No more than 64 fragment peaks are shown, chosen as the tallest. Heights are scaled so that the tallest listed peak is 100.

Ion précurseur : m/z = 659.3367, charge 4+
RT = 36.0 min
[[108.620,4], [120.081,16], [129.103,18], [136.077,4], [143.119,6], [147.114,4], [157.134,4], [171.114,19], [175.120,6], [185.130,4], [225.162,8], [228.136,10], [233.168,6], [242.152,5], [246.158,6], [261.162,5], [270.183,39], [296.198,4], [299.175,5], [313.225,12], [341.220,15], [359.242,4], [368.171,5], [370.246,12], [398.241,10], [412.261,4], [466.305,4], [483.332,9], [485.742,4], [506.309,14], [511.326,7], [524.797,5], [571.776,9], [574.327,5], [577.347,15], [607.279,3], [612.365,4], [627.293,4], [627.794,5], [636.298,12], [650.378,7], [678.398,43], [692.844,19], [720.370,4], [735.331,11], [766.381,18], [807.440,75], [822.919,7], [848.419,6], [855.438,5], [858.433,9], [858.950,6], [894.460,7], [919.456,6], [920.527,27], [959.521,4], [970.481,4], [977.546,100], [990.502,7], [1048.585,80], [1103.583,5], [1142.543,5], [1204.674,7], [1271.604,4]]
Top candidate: KEGYEQLAALFLETADNEKEHAK
Conf.: 0.99
Monoisotopic mass: 2633.2973 Da
Bond coverage: 12 of 22
Protein match: Ferritin- like diiron domain protein (DEACI_0923, A0A8S0WWG6)
Species: Acididesulfobacillus acetoxydans
Neutral mass: 2633.318 Da
Order not fixed by the main ion series: K1-E5, T14-A15, N17-A22
Labelled peaks: 120.081: imm. F, 129.103: y1-H2O, 136.077: imm. Y, 147.114: y1, 368.171: b6(2+), 485.742: y8(2+), 571.776: y10(2+), 607.279: b5, 627.293: y11-H2O(2+), 627.794: y11-NH3(2+), 636.298: y11(2+), 692.844: y12(2+), 735.331: b6, 766.381: y13(2+), 822.919: y14(2+), 848.419: b7, 855.438: y7, 858.433: y15(2+), 919.456: b8, 970.481: y8, 990.502: b9, 1103.583: b10, 1142.543: y10, 1271.604: y11

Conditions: Sample organism: Acididesulfobacillus acetoxydans. Sample details: strain: DSM 29876; material: cells; medium: anoxic basal medium with glycerol and yeast extract; time: mid-exponential phase; treatment: nitrate as electron acceptor (20 mM nitrate). The proteins had been digested by trypsin. Setup: Orbitrap Exploris 480, HCD.